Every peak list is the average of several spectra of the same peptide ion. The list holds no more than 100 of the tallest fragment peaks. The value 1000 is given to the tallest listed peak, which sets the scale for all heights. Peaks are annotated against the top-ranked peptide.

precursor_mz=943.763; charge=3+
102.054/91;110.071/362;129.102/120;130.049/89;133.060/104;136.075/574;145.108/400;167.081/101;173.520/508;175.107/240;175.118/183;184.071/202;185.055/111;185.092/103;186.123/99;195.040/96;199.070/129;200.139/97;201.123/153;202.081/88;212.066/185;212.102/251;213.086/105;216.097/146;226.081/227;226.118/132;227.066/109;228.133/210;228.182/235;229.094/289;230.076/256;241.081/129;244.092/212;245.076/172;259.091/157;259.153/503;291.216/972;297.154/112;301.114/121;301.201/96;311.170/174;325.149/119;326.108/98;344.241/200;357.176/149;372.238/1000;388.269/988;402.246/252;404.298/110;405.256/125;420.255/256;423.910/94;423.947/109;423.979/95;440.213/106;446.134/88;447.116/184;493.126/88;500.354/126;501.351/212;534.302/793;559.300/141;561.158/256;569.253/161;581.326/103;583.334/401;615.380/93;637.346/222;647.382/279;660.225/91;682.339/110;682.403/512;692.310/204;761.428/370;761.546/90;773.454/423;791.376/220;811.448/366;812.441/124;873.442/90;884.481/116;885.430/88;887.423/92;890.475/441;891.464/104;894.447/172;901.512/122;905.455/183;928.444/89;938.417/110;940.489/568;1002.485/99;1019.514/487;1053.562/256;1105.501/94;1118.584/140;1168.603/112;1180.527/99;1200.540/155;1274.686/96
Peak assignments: 102.054 imm(E) | 145.108 intact tag | 259.153 b1 | 291.216 y1 | 311.170 internal-PNV | 344.241 a2 | 357.176 internal-EIN | 372.238 b2 | 402.246 y2-H2O | 420.255 y2 | 440.213 internal-PNVE | 534.302 y3 | 569.253 internal-PNVEE | 583.334 b4 | 647.382 y4 | 682.339 internal-PNVEEI | 682.403 b5 | 761.428 y5 | 811.448 b6 | 812.441 b6 iso1 | 873.442 y6-NH3 | 890.475 y6 | 891.464 y6 iso1 | 940.489 b7 | 1002.485 y7-NH3 | 1019.514 y7 | 1118.584 y8
Best match: [iTRAQ4plex]-NIPNVEEINS[Phospho]M[Oxidation]DDVEENINEK[iTRAQ4plex] - 0.99
Modified residues: an iTRAQ 4-plex tag on the N-terminus, phosphorylation on S10, oxidation on M11 and an iTRAQ 4-plex tag on K21 | Formula: C108[13C]6H186N29[15N]2O48PS | Intensity explained: 42% | Cleavages seen: 14 of 20 | Order taken from the database: P3-N4, I8-D13

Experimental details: Source species: Plasmodium falciparum. Frag. method: HCD.